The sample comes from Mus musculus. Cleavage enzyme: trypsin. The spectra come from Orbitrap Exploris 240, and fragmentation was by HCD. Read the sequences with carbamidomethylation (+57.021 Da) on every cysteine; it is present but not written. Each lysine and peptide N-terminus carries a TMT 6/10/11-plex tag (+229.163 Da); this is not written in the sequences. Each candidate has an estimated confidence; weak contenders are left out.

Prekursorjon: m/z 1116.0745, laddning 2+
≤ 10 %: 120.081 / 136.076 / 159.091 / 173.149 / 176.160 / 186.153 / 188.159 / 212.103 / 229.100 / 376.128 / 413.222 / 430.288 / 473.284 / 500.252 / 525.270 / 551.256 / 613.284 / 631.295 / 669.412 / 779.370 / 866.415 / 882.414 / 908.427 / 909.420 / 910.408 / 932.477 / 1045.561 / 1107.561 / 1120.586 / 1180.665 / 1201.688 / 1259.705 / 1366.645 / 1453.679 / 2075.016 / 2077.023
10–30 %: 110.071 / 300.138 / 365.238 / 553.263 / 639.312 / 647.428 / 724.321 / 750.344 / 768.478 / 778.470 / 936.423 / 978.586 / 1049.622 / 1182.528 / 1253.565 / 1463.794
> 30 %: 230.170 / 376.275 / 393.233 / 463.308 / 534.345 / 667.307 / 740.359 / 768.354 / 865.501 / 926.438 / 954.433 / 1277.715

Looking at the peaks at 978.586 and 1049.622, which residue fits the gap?
The gap comes to 71.036. The residue that fits is alanine (A), residue mass 71.037.

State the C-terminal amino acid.
K = lysine.

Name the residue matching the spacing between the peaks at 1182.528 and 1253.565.
The gap is 71.037, which matches alanine (A), residue mass 71.037.

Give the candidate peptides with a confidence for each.
#1 YCNTWPMAISMLASK: confident

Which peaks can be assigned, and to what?
230.170 → intact tag
768.354 → b4
954.433 → b5
1277.715 → y10
926.438 → a5
463.308 → y2
865.501 → y6
740.359 → a4
667.307 → b3
534.345 → y3
393.233 → b1
376.275 → y1
647.428 → y4
553.263 → b2
978.586 → y7
300.138 → PMA internal
365.238 → a1
778.470 → y5
1253.565 → b8
1049.622 → y8
1182.528 → b7
1463.794 → y11
750.344 → b4-H2O
639.312 → a3
936.423 → b5-H2O
525.270 → a2
1366.645 → b9
1180.665 → y9
413.222 → PMAI internal
1107.561 → precursor-NH3^2+
1453.679 → b10
159.091 → immonium W
376.128 → CNT internal
500.252 → PMAIS internal
136.076 → immonium Y
1259.705 → y10-H2O
229.100 → PM internal
631.295 → PMAISM internal

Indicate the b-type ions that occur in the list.
b1, b2, b3, b4, b5, b7, b8, b9 and b10.